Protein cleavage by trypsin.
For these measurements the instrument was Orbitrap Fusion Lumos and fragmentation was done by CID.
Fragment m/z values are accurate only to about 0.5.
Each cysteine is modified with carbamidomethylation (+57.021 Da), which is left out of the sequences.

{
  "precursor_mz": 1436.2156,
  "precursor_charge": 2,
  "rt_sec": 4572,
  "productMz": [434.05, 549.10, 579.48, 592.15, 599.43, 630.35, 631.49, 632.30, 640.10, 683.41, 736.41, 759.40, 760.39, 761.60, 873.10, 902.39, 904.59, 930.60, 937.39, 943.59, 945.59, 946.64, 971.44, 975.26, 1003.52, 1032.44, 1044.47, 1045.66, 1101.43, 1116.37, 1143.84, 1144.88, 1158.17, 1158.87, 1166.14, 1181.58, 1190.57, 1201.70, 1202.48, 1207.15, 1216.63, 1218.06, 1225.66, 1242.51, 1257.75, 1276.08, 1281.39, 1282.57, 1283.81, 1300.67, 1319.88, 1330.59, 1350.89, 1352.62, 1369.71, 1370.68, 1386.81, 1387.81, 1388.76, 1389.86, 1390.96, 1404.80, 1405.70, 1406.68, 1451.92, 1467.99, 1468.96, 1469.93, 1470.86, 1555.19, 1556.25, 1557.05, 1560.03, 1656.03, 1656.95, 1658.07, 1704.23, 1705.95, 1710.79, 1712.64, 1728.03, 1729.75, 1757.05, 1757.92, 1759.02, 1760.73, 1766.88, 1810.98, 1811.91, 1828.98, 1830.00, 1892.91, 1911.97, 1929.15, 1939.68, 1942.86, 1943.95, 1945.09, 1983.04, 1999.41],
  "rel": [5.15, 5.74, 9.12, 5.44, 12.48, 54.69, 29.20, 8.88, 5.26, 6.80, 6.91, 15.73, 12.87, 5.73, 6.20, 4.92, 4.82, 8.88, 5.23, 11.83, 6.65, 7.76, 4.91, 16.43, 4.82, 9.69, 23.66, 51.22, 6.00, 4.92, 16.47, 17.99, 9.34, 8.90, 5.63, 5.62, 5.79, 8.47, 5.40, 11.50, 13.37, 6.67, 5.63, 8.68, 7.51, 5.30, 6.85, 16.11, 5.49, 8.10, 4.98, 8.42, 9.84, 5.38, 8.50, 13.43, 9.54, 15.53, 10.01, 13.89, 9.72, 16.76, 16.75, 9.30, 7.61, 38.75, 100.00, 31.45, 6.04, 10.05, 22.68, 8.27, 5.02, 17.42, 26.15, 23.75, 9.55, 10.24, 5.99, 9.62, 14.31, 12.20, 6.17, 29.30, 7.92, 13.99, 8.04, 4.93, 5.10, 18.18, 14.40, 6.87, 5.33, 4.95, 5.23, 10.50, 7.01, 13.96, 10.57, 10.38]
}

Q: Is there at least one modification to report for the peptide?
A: No.

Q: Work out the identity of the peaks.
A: 630.35 = y5 | 759.40 = y6 +E | 943.59 = y8 +AL | 1044.47 = y9 +T | 1143.84 = y10 +V | 1370.68 = y13 +GGL | 1467.99 = y14 +P | 1555.19 = y15 +S | 1656.03 = y16 +T | 1757.05 = y17 +T | 1158.17 = y22^2+ | 1216.63 = b11 | 1404.80 = b13 +TS | 1929.15 = b19 | 683.41 = b7-H2O | 1300.67 = b12-NH3 | 1387.81 = b13-NH3 | 1710.79 = b17-H2O | 1810.98 = b18-NH3 | 1911.97 = b19-NH3 | 1983.04 = b20-NH3 | 1386.81 = b13-H2O or y26^2+ | 631.49 = y5 M+1 | 1388.76 = b13-NH3 M+1 | 1405.70 = b13 M+1 | 1811.91 = b18-NH3 M+1

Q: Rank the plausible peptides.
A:
1) VVNEDGSIDWTTSPGGLVTALEPVMQR: high, 99%

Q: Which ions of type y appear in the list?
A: y5, y6, y8, y9, y10, y13, y14, y15, y16, y17 and y22.

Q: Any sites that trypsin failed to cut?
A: Count: 0.

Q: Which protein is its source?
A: Trehalose-phosphate synthase (H641_00552, U1GK01), residues 23 to 49 (other genes whose proteins hold it: 1).